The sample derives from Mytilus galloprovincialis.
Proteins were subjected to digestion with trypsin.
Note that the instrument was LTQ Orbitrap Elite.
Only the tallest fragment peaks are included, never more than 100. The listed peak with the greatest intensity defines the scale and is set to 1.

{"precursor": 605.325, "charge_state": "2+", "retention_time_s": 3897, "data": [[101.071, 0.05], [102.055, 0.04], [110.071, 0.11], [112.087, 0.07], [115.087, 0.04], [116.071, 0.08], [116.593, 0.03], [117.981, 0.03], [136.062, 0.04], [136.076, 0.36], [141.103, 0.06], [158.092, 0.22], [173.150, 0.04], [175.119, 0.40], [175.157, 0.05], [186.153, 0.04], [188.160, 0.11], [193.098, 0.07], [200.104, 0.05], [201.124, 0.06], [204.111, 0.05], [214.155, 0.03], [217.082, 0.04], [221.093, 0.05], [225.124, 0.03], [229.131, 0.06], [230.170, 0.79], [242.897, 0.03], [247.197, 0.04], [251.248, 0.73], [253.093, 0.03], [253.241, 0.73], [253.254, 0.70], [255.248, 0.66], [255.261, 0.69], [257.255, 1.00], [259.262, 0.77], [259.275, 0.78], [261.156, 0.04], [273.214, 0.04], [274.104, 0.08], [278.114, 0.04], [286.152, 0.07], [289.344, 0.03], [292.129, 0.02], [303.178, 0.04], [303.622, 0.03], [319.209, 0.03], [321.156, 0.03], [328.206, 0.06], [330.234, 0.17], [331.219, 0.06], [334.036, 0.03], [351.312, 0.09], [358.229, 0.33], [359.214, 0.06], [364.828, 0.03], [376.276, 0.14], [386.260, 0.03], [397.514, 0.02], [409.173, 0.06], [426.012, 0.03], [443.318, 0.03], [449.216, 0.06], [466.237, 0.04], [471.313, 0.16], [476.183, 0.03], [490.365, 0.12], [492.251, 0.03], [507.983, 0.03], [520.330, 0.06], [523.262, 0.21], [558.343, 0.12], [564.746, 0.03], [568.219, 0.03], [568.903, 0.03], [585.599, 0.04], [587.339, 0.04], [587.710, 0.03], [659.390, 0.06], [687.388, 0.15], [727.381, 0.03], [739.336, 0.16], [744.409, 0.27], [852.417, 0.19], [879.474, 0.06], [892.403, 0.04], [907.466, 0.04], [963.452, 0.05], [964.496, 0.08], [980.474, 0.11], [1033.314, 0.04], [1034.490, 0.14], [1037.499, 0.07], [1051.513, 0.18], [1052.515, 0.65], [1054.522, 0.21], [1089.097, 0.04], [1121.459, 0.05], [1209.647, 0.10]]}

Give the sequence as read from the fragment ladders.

At charge 2+, a precursor m/z of 605.325 gives a neutral mass of 1208.635 Da.

Stepping through the y ions from the C-terminus, beginning from water plus a proton (19.018):
y1 175.119: +156.101 = R
y? 303.178: +128.059 = possibly Q, or A + G (order not shown)
y? 466.237: +163.059 = Y
y? 523.262: +57.025 = G
y? 739.336: +216.074 = possibly D + T, or E + S (order not shown)
y? 852.417: +113.081 = L/I
Difference between MH+ and the last y ion: 357.23 = Q with the terminal +229.16

b ions read from the N-terminal end; the starting point is a proton (1.007):
b1 358.229: +357.222 = Q with the terminal +229.16
b2 471.313: +113.084 = L/I
b3 558.343: +87.030 = S
b4 687.388: +129.045 = E
b5 744.409: +57.021 = G
b6 907.466: +163.057 = Y
b7 964.496: +57.030 = G
Last b -> MH+ - H2O (whole peptide): 227.14 = possibly A + R, or L/I + N, or Q + V (order not shown)

From b 964.496, y 175.119 and the neutral mass: 71.04 = A

The peptide [+229.1629]-QISEGYGAR is the match, with a theoretical mass of 1208.635 Da. These steps cannot tell L from I.

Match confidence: 99%
Interpreted peaks:
175.119: y1
303.178: y3
466.237: y4
523.262: y5
739.336: y7
852.417: y8
358.229: b1
471.313: b2
558.343: b3
687.388: b4
744.409: b5
907.466: b6
964.496: b7
158.092: y1-NH3
229.131: y2-NH3
286.152: y3-NH3
449.216: y4-NH3
727.381: b5-NH3
330.234: a1
443.318: a2
659.390: a4
879.474: a6
1209.647: p
274.104: SEG internal
278.114: GYG internal
292.129: YGA internal
101.071: imm(Q)
102.055: imm(E)
112.087: imm(R-NH3)
136.076: imm(Y)
230.170: intact tag